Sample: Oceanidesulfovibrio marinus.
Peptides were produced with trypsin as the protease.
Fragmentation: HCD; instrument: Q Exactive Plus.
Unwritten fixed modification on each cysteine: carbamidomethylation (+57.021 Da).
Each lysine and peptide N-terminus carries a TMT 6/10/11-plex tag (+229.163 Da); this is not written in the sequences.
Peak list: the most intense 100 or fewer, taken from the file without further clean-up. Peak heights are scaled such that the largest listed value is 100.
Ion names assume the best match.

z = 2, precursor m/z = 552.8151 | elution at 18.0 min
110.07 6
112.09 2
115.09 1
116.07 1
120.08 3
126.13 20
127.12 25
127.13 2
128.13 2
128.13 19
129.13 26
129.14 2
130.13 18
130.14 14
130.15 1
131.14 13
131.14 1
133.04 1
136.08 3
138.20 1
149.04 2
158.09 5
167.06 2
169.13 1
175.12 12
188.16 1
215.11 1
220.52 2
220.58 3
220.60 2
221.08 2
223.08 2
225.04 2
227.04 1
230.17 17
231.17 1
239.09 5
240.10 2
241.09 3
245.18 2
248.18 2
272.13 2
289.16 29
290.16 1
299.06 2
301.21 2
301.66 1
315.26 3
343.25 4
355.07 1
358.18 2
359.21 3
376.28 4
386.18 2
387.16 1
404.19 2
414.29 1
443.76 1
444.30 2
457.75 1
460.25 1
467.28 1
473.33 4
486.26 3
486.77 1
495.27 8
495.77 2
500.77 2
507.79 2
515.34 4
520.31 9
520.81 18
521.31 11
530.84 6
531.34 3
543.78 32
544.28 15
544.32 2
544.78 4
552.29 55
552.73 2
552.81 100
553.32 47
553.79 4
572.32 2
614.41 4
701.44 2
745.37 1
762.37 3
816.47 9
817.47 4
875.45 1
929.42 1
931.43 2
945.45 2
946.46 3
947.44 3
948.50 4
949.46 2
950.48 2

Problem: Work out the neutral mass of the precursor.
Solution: The neutral mass is 1103.616 Da, from (m/z − 1.00728) × 2.

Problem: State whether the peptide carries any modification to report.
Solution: Modifications to report: none.

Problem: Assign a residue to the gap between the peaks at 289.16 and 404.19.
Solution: For a gap of 115.03, the match is aspartate (D), with residue mass 115.03.

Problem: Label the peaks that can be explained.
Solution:
mz,ion
552.81,precursor++
553.32,precursor++ M+1
289.16,y3
129.13,reporter
127.12,reporter
126.13,reporter
128.13,reporter
130.13,reporter
230.17,intact tag
130.14,reporter
131.14,reporter
175.12,y1
816.47,b6
158.09,y1-NH3
515.34,b3
343.25,b1
614.41,b4
817.47,b6 M+1
762.37,y8
315.26,a1
128.13,reporter
404.19,y4
701.44,b5
112.09,immonium R-NH3
127.13,reporter
444.30,b2
386.18,y4-H2O
129.14,reporter
272.13,y3-NH3
387.16,y4-NH3
215.11,y2-NH3
231.17,intact tag M+1
131.14,reporter
130.15,reporter
290.16,y3 M+1

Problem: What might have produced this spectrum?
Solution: LTAVSDGGR (confident)